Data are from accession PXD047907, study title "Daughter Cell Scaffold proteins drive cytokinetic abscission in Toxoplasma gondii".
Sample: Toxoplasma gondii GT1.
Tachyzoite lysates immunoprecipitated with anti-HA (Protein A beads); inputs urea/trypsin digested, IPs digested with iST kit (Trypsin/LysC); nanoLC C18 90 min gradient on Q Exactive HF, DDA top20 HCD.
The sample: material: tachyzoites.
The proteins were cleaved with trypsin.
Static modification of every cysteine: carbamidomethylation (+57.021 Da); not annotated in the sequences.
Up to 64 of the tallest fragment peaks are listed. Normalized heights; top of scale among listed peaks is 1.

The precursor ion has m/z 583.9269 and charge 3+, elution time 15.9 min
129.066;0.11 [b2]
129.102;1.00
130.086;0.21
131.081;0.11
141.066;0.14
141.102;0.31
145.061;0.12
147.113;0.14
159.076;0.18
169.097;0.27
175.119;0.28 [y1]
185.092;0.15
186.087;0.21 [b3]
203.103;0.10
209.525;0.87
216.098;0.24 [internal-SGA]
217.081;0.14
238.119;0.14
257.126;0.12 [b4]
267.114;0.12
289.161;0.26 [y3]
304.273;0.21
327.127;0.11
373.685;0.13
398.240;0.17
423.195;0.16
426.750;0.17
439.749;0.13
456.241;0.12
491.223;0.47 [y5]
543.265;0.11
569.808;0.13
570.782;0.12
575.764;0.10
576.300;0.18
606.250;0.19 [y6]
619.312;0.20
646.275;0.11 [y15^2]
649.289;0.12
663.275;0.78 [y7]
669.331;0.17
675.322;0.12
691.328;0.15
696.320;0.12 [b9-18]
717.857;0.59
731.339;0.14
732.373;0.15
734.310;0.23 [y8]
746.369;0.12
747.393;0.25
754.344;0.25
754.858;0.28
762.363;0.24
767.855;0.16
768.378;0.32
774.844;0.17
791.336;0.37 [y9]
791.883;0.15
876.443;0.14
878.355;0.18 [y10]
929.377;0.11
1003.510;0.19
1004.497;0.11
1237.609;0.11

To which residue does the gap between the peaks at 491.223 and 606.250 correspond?
A gap of 115.027 fits aspartate (D), residue mass 115.027.

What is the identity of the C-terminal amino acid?
Arginine, i.e. R.

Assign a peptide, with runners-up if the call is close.
AGGATTPSAASSGAGDSDGGR (prob. 99%)

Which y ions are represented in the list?
y1, y3, y5, y6, y7, y8, y9, y10 and y15.

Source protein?
UBA/TS-N domain-containing protein (TGGT1_311690, S7USY4), residues 347 to 367.